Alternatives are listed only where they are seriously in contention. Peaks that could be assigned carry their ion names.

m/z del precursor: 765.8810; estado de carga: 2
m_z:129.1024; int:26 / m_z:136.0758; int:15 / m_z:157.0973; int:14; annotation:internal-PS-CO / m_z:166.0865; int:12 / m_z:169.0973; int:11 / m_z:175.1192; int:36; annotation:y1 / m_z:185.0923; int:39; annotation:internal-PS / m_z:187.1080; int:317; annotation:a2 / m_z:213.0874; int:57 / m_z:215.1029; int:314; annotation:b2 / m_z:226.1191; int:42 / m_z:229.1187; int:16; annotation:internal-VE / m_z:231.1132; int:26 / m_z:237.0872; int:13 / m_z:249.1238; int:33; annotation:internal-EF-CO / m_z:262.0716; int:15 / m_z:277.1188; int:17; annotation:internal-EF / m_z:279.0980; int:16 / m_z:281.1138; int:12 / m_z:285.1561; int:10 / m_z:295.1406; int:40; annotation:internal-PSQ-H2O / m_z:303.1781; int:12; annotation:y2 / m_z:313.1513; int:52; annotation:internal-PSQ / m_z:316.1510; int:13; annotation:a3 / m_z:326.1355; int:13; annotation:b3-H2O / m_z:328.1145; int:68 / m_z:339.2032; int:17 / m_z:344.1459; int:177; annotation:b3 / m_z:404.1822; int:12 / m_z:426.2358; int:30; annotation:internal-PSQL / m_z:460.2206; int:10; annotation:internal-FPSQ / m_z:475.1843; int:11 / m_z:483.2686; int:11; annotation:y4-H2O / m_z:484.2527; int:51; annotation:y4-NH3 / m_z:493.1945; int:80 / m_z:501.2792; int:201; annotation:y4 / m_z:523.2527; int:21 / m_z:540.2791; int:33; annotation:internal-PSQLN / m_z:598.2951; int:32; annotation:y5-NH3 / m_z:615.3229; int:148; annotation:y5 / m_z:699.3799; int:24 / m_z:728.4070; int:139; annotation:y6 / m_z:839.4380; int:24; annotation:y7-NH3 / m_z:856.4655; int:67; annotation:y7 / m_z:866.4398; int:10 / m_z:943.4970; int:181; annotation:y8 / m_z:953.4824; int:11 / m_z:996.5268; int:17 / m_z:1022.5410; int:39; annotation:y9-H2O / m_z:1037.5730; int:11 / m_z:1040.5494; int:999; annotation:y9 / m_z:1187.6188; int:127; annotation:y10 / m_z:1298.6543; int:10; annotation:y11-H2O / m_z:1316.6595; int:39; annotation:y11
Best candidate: DVEFPSQLNPTQR (prob. 99%)
Calculated monoisotopic mass: 1529.7474 Da | Precursor error: +0.0 ppm | Share of listed intensity explained: 86% | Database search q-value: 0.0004 | From protein: DnaJ homolog subfamily B member 13 (dnj-13, Q20774) | Protein positions: 312-324 | Termini: one end was not made by the enzyme | Order taken from the database: D1-V2, P10-T11

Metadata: The sample was sourced from Caenorhabditis elegans. Experimental condition: strain: syp-4::ha(ie29); gfp::cosa-1(meIs8); genotype: HA-tagged SYP-4, GFP-tagged COSA-1; material: meiotic nuclei from germline; time: young adult (48 hours after L1); medium: peptone-enriched nematode growth medium with E. coli OP50; treatment: bait: anti-HA antibody (SYP-4::HA); extract: anti-HA immunoprecipitation, in-gel digestion. For digestion, chymotrypsin was used.